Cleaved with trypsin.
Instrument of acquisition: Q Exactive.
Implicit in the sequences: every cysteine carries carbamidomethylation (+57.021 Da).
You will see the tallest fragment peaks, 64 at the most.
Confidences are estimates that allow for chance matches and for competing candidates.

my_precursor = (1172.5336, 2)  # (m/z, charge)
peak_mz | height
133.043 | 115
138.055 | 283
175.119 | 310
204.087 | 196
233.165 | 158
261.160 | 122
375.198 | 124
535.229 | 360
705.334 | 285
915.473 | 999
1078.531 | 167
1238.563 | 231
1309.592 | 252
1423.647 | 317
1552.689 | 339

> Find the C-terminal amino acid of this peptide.
That is arginine (R).

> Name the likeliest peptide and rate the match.
IFSGCNIENACYPLGICAER - near certain, 99%

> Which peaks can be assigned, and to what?
y8+ 915.473; y4+ 535.229; y13+ 1552.689; y12+ 1423.647; y1+ 175.119; y6+ 705.334; y11+ 1309.592; y10+ 1238.563; y9+ 1078.531; a2+ 233.165; y3+ 375.198; b2+ 261.160; imm(C(cam)) 133.043